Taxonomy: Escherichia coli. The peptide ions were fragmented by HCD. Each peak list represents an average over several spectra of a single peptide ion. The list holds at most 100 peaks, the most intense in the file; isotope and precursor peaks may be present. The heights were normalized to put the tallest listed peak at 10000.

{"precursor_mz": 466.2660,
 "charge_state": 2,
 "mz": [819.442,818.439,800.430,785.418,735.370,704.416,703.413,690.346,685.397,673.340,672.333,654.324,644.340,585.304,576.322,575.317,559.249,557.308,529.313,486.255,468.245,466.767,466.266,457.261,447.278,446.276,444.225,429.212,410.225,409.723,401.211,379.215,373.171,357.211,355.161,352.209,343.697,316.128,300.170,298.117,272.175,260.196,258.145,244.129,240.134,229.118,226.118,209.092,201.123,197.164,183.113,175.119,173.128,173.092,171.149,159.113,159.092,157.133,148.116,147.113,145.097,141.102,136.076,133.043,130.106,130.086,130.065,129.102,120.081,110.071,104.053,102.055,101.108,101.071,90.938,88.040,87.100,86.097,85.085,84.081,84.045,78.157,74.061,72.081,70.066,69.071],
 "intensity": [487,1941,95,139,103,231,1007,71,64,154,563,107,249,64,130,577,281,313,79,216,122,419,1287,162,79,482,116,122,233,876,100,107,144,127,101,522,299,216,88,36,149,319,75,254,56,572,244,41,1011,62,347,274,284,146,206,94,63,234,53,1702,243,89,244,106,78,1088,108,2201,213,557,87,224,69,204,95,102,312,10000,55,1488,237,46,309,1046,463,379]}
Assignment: IDKEWIK (confidence 99%)
Modified residues: none | Formula: C44H70N10O12 | Calculated mass: 930.5175 Da | Taxon: Escherichia coli
Peaks accounted for:
- immonium E-H2O, 84.05
- immonium K-NH3, 84.08
- immonium K-NH3 M+1, 85.09
- immonium L/I, 86.10
- immonium L/I M+1, 87.10
- immonium D, 88.04
- immonium K, 101.11
- immonium E, 102.06
- y1-H2O, 129.10
- y1-NH3, 130.09
- y1-H2O M+1, 130.11
- y1, 147.11
- y1 M+1, 148.12
- immonium W, 159.09
- a2, 201.12
- b2, 229.12
- internal KE-H2O, 240.13
- internal DK, 244.13
- internal KE, 258.15
- y2, 260.20
- internal WI-CO, 272.18
- internal EW-H2O, 298.12
- internal WI, 300.17
- internal EW, 316.13
- y5-NH3(2+), 343.70
- y5(2+), 352.21
- internal DKE-H2O, 355.16
- b3, 357.21
- internal DKE, 373.17
- y6-NH3(2+), 401.21
- y6(2+), 409.72
- y6(2+) M+1, 410.23
- internal EWI, 429.21
- internal KEW, 444.23
- y3, 446.28
- y3 M+1, 447.28
- parent-H2O(2+), 457.26
- parent(2+), 466.27
- parent(2+) M+1, 466.77
- b4-H2O, 468.25
- b4, 486.26
- y4-H2O, 557.31
- internal DKEW, 559.25
- y4, 575.32
- y4 M+1, 576.32
- a5, 644.34
- b5-H2O, 654.32
- b5, 672.33
- b5 M+1, 673.34
- y5-H2O, 685.40
- y5, 703.41
- y5 M+1, 704.42
- b6, 785.42
- y6-H2O, 800.43
- y6, 818.44
- y6 M+1, 819.44